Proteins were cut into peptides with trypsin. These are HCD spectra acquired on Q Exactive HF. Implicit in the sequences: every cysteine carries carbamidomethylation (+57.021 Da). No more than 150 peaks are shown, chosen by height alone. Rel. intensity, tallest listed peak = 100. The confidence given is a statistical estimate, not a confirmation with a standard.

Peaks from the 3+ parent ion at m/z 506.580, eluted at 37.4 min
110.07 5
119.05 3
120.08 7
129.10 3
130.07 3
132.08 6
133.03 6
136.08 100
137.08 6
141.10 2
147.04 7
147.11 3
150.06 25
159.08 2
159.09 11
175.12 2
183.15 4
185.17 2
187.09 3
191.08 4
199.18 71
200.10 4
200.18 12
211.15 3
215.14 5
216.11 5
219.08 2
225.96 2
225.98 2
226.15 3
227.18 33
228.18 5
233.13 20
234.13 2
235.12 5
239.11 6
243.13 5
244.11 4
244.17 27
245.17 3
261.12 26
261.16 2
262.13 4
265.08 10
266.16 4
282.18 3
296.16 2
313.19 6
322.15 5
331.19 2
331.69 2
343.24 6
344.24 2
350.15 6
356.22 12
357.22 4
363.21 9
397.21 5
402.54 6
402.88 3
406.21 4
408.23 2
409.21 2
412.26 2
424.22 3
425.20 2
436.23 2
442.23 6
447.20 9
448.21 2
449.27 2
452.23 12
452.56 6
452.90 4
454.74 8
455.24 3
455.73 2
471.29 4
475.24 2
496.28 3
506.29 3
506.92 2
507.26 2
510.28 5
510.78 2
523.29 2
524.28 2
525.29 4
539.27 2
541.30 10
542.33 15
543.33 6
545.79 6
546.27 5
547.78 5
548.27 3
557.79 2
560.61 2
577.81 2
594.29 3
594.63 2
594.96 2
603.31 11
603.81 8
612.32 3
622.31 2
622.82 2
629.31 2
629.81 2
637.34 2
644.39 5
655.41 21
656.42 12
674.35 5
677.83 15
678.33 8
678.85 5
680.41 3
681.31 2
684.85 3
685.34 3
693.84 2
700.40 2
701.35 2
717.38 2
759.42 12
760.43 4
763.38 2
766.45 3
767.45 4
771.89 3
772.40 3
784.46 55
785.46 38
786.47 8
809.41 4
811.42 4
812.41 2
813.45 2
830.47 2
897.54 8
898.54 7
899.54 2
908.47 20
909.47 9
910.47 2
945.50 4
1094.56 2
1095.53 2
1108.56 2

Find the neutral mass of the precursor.
Using (m/z − 1.00728) × 3, the mass is 1516.718 Da.

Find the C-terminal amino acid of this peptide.
M (methionine).

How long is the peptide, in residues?
12 amino acid residues.

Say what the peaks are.
110.07 is immonium H; 136.08 is immonium Y; 137.08 is immonium Y isotope; 150.06 is y1+; 159.09 is immonium W; 233.13 is a2+; 234.13 is a2+ isotope; 261.12 is b2+; 262.13 is b2+ isotope; 265.08 is y2+; 282.18 is int PIA; 363.21 is int PHK; 397.21 is y7-H2O++; 406.21 is y7++; 447.20 is int PYW; 448.21 is int PYW isotope; 452.23 is y11+++; 452.56 is y11+++ isotope; 452.90 is y11+++ 2nd isotope; 454.74 is y8++; 455.24 is y8++ isotope; 539.27 is y9-NH3++; 546.27 is y5+; 547.78 is y9++; 629.31 is y10++; 629.81 is y10++ isotope; 644.39 is int PHKPIA; 674.35 is y6+; 677.83 is y11++; 678.33 is y11++ isotope; 681.31 is int PYWPH; 684.85 is b11++; 809.41 is int PYWPHK; 811.42 is y7+; 812.41 is y7+ isotope; 908.47 is y8+; 909.47 is y8+ isotope; 910.47 is y8+ 2nd isotope; 1094.56 is y9+

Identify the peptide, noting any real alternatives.
1) YPYWPHKPIADM, probability 0.99
Probable second peptide in the scan: LLEIAQVPK/2 at m/z 505.82, with 147.11 is y1+; 227.18 is b2+; 244.17 is y2+; 343.24 is y3+; 356.22 is b3+; 471.29 is y4+; 655.41 is y6+; 784.46 is y7+; 897.54 is y8+